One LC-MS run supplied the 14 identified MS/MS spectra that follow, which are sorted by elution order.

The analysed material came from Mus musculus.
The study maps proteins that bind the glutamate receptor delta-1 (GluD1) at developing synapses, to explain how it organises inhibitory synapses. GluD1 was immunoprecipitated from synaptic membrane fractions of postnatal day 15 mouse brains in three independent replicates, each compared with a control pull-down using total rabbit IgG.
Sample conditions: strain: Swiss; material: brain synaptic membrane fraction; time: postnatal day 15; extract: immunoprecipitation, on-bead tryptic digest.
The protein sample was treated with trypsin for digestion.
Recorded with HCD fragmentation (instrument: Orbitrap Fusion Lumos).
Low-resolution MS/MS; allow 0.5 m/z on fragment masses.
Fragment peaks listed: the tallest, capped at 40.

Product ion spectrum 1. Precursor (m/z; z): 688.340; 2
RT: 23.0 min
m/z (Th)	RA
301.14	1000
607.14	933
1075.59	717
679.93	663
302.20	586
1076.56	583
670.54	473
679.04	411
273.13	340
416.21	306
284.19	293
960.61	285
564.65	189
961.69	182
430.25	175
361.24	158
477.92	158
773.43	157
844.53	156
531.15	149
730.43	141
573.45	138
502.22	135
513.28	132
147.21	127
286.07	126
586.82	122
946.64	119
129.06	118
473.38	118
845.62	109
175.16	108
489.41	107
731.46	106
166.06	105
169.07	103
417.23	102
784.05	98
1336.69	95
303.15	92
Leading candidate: YHDTELQKWR - very strong
Mods: none
Calculated monoisotopic mass: 1374.6680 Da
Intensity explained: 54%
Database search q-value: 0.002
Taxon: Mus musculus
Order not fixed by the main ion series: L6-Q7
Fragment annotation: 175.16 [y1], 273.13 [a2], 301.14 [b2], 361.24 [y2], 416.21 [b3], 417.23 [b3 isotope], 430.25 [y6 2+], 489.41 [y3], 607.14 [y9 2+], 679.04 [prec-H2O 2+], 730.43 [y5], 960.61 [y7], 961.69 [y7 isotope], 1075.59 [y8], 1076.56 [y8 isotope]

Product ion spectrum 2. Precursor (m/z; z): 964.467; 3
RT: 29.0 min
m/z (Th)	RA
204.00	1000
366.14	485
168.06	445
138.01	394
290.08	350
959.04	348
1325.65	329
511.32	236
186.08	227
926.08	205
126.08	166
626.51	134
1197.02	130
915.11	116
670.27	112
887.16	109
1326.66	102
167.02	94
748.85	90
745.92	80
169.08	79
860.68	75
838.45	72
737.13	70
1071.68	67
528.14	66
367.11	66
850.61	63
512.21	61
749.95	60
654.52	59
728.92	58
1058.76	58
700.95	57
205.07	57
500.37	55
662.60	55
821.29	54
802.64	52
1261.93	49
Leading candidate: DRVEHLRDTEPGPTGGGTVGSSGEEVPR - strong
Mods: none
Calculated monoisotopic mass: 2890.3805 Da
Intensity explained: 18%
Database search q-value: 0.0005
Taxon: Mus musculus
Order not fixed by the main ion series: R2-L6, R7-D8, T9-E10, P11-T14, G15-R28
Fragment annotation: 186.08 [b3 2+ or y3 2+], 511.32 [b8 2+], 626.51 [b10 2+], 802.64 [b14 2+], 821.29 [y18 2+], 850.61 [b16-H2O 2+], 926.08 [y27 3+], 1071.68 [y22 2+], 1197.02 [b24 2+ or y24 2+]

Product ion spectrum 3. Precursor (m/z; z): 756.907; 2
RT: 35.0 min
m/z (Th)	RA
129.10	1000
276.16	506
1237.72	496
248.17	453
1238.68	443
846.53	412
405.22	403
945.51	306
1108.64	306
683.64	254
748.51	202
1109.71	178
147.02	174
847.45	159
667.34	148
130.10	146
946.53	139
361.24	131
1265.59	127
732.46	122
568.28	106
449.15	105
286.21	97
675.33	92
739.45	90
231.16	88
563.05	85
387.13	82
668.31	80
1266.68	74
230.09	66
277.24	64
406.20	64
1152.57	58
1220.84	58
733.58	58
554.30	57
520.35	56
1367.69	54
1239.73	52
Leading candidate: FKEYVNGSNLITK - very strong
Mods: none
Calculated monoisotopic mass: 1511.7984 Da
Intensity explained: 87%
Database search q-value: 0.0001
Taxon: Mus musculus
Order not fixed by the main ion series: S8-N9
Fragment annotation: 129.10 [y1-H2O], 147.02 [y1], 230.09 [y2-H2O], 231.16 [y2-NH3], 248.17 [y2 or a2], 276.16 [b2], 361.24 [y3], 387.13 [b3-H2O], 405.22 [b3], 406.20 [b3 isotope], 520.35 [b9 2+], 568.28 [b4], 667.34 [b5], 668.31 [b5 isotope], 675.33 [y6], 683.64 [y12 2+], 732.46 [y7], 733.58 [y7 isotope], 846.53 [y8], 847.45 [y8 isotope], 945.51 [y9], 946.53 [y9 isotope], 1108.64 [y10], 1109.71 [y10 isotope], 1152.57 [b10], 1237.72 [y11], 1238.68 [y11 isotope], 1265.59 [b11], 1266.68 [b11 isotope]

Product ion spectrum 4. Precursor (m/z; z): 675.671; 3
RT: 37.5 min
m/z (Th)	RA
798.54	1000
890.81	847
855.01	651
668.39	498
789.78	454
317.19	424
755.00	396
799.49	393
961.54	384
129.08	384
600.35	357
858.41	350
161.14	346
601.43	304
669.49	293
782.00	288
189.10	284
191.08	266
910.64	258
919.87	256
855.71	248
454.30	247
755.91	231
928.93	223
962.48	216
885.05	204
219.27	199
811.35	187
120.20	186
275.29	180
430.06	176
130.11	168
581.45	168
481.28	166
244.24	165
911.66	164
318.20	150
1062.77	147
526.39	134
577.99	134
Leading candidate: GMQLSGSTSNTPYTPLDKK - strong
Mods: none
Calculated monoisotopic mass: 2023.9885 Da
Intensity explained: 44%
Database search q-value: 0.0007
Taxon: Mus musculus
Order not fixed by the main ion series: G1-M2, G6-N10, Y13-T14, P15-D17
Fragment annotation: 129.08 [y1-H2O], 161.14 [a2], 189.10 [b2], 275.29 [y2], 317.19 [b3], 430.06 [b4], 481.28 [y8 2+], 581.45 [b12 2+], 600.35 [y5], 755.00 [y14 2+], 798.54 [y15 2+], 855.01 [y16 2+], 961.54 [y8], 962.48 [y8 isotope], 1062.77 [y9]

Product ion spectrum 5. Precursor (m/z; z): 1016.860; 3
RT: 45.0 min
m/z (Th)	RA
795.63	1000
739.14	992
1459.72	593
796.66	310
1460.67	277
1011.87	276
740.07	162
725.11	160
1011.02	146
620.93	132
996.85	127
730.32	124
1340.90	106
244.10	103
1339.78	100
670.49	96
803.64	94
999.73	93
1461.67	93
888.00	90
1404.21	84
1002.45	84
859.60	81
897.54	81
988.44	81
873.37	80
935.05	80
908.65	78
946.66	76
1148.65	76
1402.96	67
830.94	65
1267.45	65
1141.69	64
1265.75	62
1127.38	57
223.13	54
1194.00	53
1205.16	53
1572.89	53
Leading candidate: VSIQSRPGSSQLVHIPEETQENISTSPK - strong
Mods: none
Calculated monoisotopic mass: 3047.5524 Da
Intensity explained: 60%
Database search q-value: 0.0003
Taxon: Mus musculus
Order not fixed by the main ion series: V1-S5, R6-S10, P16-E17, E18-I23, T25-S26, P27-K28
Fragment annotation: 244.10 [y2], 620.93 [b12 2+], 670.49 [b13 2+], 739.14 [b14 2+], 795.63 [b15 2+], 873.37 [b24 3+], 908.65 [b17 2+], 999.73 [b10], 1011.02 [prec-H2O 3+], 1127.38 [b11], 1265.75 [b23 2+], 1267.45 [y23 2+], 1339.78 [b13], 1459.72 [y13], 1460.67 [y13 isotope]

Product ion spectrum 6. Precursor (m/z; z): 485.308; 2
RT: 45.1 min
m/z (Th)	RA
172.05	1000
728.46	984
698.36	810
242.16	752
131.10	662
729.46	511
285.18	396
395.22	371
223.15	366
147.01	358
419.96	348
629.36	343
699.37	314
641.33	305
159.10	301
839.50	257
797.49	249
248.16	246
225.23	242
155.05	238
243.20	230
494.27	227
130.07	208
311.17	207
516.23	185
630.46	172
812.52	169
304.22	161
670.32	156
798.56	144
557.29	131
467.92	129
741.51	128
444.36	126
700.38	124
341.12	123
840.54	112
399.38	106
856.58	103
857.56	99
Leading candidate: LQVINLAAK - strong
Mods: none
Calculated monoisotopic mass: 968.6019 Da
Intensity explained: 36%
Order not fixed by the main ion series: N5-A8
Fragment annotation: 130.07 [y1-NH3], 147.01 [y1], 225.23 [b2-NH3], 242.16 [b2], 341.12 [b3], 516.23 [y5], 629.36 [y6], 630.46 [y6 isotope], 728.46 [y7], 729.46 [y7 isotope], 839.50 [y8-NH3], 840.54 [y8-NH3 isotope], 856.58 [y8]

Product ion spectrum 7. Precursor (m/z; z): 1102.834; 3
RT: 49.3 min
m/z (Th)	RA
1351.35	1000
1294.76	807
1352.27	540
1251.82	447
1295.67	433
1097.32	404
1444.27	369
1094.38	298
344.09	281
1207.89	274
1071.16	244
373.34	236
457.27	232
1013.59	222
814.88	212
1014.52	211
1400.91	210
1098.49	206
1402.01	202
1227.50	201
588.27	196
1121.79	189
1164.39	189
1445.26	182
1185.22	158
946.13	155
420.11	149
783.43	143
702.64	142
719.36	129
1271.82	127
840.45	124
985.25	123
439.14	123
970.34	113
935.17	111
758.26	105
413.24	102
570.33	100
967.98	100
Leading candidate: SGSGMSVISSSSVDQRLPEEPSSEDEQQPEK - strong
Mods: none
Calculated monoisotopic mass: 3305.4841 Da
Intensity explained: 46%
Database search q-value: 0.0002
Taxon: Mus musculus
Order not fixed by the main ion series: S1-M5, S12-V13, Q15-R16, P18-D25, E26-Q28, P29-K31
Fragment annotation: 373.34 [y3], 420.11 [b5], 588.27 [b7-H2O], 719.36 [b8], 758.26 [y6], 783.43 [b16 2+], 814.88 [y14 2+], 1013.59 [y17 2+], 1071.16 [y18 2+], 1164.39 [y20 2+], 1207.89 [y21 2+], 1294.76 [y23 2+], 1351.35 [y24 2+], 1400.91 [y25 2+], 1444.27 [y26 2+]

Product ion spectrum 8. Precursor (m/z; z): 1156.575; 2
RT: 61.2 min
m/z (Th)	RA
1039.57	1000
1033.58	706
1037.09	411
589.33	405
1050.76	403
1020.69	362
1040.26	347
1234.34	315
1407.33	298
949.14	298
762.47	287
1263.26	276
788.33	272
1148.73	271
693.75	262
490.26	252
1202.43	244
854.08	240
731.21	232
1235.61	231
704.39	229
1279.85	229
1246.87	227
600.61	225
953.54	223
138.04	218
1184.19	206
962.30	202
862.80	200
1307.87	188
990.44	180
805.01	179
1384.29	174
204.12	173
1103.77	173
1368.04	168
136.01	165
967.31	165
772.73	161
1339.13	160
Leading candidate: RQNGEEGYVPTTYIDVTLEK - strong
Mods: none
Calculated monoisotopic mass: 2311.1332 Da
Intensity explained: 22%
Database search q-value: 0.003
Taxon: Mus musculus
Order not fixed by the main ion series: R1-V9, P10-I14, T17-K20
Fragment annotation: 136.01 [imm Y], 490.26 [y4], 589.33 [y5], 704.39 [y6], 762.47 [y13-H2O 2+], 805.01 [b14 2+], 1033.58 [b9], 1279.85 [y11]

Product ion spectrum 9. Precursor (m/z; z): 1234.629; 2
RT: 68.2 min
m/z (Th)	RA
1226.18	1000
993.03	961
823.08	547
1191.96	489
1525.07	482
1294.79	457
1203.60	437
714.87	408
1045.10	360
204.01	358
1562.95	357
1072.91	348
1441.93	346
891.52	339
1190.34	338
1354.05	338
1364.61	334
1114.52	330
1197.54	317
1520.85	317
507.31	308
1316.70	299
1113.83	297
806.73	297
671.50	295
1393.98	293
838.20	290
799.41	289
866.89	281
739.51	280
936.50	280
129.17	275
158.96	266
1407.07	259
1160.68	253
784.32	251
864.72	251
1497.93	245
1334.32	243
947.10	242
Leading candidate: SGFHLEQHLSEVALQTALASSSR - strong
Mods: none
Calculated monoisotopic mass: 2467.2455 Da
Intensity explained: 14%
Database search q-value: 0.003
Taxon: Mus musculus
Order not fixed by the main ion series: S1-E6, L9-E11, A13-L18, A19-R23
Fragment annotation: 507.31 [y5], 671.50 [b6], 799.41 [b7], 936.50 [b8], 1203.60 [y12], 1364.61 [b12]

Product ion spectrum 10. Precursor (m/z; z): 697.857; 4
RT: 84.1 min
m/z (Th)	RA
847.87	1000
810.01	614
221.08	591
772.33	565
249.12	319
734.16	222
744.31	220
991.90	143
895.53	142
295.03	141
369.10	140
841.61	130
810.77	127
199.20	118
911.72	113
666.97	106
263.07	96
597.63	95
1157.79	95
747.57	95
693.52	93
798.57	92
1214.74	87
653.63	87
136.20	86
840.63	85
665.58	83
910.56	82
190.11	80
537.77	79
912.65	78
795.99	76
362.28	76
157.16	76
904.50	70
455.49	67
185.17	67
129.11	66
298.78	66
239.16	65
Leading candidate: TFLLDSDYERIELGLLYEEKGER - strong
Mods: none
Calculated monoisotopic mass: 2787.3967 Da
Intensity explained: 60%
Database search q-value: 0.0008
Taxon: Mus musculus
Order not fixed by the main ion series: T1-F2, D5-E12, G14-L16, E18-R23
Fragment annotation: 136.20 [imm Y], 157.16 [y1-H2O], 221.08 [a2], 249.12 [b2], 362.28 [b3], 597.63 [y10 2+], 653.63 [y11 2+], 693.52 [prec-H2O 4+], 747.57 [y6], 772.33 [y19 3+], 798.57 [b13 2+], 810.01 [y20 3+], 847.87 [y21 3+], 910.56 [y7], 1157.79 [y19 2+]

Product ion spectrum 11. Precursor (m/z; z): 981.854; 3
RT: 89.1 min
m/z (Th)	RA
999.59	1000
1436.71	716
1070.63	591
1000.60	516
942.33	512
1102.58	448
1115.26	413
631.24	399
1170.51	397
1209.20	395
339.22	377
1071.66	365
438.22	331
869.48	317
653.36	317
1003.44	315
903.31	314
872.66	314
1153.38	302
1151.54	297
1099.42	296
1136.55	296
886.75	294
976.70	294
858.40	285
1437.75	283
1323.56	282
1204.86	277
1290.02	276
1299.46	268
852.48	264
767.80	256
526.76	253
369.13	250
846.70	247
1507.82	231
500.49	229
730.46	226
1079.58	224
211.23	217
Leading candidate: VNHMPSTVDVATALPLQVAPTAVPMDLR - strong
Mods: none
Calculated monoisotopic mass: 2942.5358 Da
Intensity explained: 41%
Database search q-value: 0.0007
Taxon: Mus musculus
Order not fixed by the main ion series: V1-A11, L16-V18, P20-A22, P24-R28
Fragment annotation: 500.49 [y9 2+], 631.24 [y5], 730.46 [y6], 767.80 [b15 2+], 846.70 [y16 2+], 999.59 [y9], 1000.60 [y9 isotope], 1070.63 [y10], 1071.66 [y10 isotope], 1151.54 [b11], 1323.56 [b13], 1436.71 [b14], 1437.75 [b14 isotope], 1507.82 [y14]

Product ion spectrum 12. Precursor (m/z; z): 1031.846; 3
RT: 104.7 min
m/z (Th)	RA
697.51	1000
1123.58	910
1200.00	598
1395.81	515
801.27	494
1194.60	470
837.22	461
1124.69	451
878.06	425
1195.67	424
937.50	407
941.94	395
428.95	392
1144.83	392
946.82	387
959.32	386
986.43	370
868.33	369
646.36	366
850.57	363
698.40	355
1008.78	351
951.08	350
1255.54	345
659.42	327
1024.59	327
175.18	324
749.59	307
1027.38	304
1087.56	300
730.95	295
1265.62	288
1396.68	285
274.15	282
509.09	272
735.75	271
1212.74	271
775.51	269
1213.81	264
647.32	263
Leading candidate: KDVSGPLPPAYSPQYVEAAWYQWWVR - strong
Mods: none
Calculated monoisotopic mass: 3092.5185 Da
Intensity explained: 48%
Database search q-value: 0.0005
Taxon: Mus musculus
Order not fixed by the main ion series: K1-P6, P8-S12, P13-Y15, Y21-Q22
Fragment annotation: 175.18 [y1], 274.15 [y2], 646.36 [y4], 697.51 [b7], 698.40 [b7 isotope], 801.27 [b15 2+], 850.57 [b16 2+], 937.50 [y6], 941.94 [y14 2+], 986.43 [b19 2+], 1123.58 [y7], 1124.69 [y7 isotope], 1194.60 [y8], 1195.67 [y8 isotope], 1212.74 [b12], 1255.54 [y20 2+], 1265.62 [y9]

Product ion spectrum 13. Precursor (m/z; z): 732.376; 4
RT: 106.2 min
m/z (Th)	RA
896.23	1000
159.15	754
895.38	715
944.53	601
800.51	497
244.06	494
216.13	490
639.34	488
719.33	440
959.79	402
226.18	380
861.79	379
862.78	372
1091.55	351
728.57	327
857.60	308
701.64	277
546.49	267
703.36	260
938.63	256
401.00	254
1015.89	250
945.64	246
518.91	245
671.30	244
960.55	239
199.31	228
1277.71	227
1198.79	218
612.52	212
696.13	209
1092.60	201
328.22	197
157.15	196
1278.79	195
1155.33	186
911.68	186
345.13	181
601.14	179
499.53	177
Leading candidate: NETSVIDHIGEDLLIWFSGPGEEKLK - very strong
Mods: none
Calculated monoisotopic mass: 2925.4760 Da
Intensity explained: 60%
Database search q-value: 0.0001
Taxon: Mus musculus
Order not fixed by the main ion series: N1-E2, S4-V5, I6-H8, G10-L14, G21-K26
Fragment annotation: 159.15 [imm W], 216.13 [a2], 244.06 [b2], 345.13 [b3], 401.00 [y7 2+], 546.49 [y10 2+], 639.34 [y11 2+], 696.13 [y12 2+], 703.36 [y6], 800.51 [y7], 857.60 [y8], 861.79 [y23 3+], 895.38 [y24 3+], 944.53 [y9], 945.64 [y9 isotope], 959.79 [y17 2+], 1015.89 [y18 2+], 1091.55 [y10], 1092.60 [y10 isotope], 1198.79 [y21 2+], 1277.71 [y11], 1278.79 [y11 isotope]

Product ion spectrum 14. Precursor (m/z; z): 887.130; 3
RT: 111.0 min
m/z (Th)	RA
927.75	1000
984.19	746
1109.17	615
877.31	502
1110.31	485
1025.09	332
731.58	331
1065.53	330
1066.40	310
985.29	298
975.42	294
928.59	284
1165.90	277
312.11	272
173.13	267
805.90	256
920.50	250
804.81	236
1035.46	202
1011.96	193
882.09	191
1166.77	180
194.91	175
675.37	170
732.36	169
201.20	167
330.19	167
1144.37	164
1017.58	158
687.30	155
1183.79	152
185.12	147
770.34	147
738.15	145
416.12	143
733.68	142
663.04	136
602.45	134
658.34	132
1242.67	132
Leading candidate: ESLLSYLTGSFPSLHNLLEGTPQR - strong
Mods: none
Calculated monoisotopic mass: 2658.3653 Da
Intensity explained: 45%
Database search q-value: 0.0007
Taxon: Mus musculus
Order not fixed by the main ion series: E1-L3, G9-S10, P12-L18, E19-R24
Fragment annotation: 312.11 [b3-H2O], 330.19 [b3], 675.37 [b6-H2O], 687.30 [y6], 731.58 [y13 2+], 804.81 [y14 2+], 877.31 [y16 2+], 927.75 [y17 2+], 984.19 [y18 2+], 1065.53 [y19 2+], 1109.17 [y20 2+], 1165.90 [y21 2+]